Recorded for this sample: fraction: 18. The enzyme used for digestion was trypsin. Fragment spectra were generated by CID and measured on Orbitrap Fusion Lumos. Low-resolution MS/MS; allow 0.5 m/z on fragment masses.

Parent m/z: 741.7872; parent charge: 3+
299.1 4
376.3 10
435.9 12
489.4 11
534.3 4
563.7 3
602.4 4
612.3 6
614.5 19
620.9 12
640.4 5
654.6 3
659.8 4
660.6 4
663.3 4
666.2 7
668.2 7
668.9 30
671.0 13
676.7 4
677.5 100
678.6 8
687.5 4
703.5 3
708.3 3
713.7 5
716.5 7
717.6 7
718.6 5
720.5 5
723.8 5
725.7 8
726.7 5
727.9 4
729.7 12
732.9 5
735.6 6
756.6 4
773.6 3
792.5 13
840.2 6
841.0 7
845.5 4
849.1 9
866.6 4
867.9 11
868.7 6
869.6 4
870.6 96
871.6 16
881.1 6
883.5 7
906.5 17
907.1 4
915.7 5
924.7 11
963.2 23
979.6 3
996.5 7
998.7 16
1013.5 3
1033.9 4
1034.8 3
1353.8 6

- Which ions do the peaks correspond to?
  376.3 [y1] | 489.4 [y2] | 602.4 [y3] | 716.5 [y4] | 773.6 [y5] | 870.6 [y6] | 435.9 [y6++] | 614.5 [y7++] | 671.0 [y8++] | 735.6 [y9++] | 792.5 [y10++] | 849.1 [y11++] | 906.5 [y12++] | 963.2 [y13++] | 998.7 [y14++] | 299.1 [b3] | 640.4 [b6] | 883.5 [b8] | 996.5 [b9] | 1353.8 [b10] | 677.5 [b10++] | 725.7 [b11++] | 867.9 [b14++] | 924.7 [b15++] | 756.6 [y5-NH3] | 871.6 [y6 isotope]

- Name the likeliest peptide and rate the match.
  NLALDINELK(tmt)PGNLLK(tmt)
Match confidence: firm, 99%
Other contenders: none

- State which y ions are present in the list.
  y1, y2, y3, y4, y5, y6, y7, y8, y9, y10, y11, y12, y13 and y14.